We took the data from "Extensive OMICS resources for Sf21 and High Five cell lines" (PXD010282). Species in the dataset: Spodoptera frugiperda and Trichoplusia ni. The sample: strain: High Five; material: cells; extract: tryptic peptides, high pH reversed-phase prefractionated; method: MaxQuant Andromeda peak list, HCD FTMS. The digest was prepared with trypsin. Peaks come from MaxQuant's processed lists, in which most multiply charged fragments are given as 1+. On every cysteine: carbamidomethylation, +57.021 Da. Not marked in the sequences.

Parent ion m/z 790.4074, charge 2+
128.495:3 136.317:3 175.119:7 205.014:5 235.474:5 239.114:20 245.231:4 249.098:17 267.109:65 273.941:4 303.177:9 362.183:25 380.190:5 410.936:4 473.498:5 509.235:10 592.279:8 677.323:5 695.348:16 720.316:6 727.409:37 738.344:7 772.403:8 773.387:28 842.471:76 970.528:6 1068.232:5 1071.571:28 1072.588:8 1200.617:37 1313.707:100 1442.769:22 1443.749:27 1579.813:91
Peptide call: HELETQPLTVEQR - high, 99%
Modified residues: none
Monoisotopic mass: 1578.8002 Da
Precursor mass error: +0.0 ppm
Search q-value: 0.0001
Source protein: Uncharacterized protein LOC113501747 (LOC113501747, A0A7E5WDM5)
Position in protein: 401-413
Precursor neutral mass: 1578.800 Da
Assignments:
- 175.119: y1
- 303.177: y2
- 842.471: y7
- 970.528: y8
- 1071.571: y9
- 1200.617: y10
- 1313.707: y11
- 1442.769: y12
- 267.109: b2
- 380.190: b3
- 509.235: b4
- 738.344: b6
- 727.409: y6-H2O
- 249.098: b2-H2O
- 362.183: b3-H2O
- 592.279: b5-H2O
- 239.114: a2
- 1579.813: parent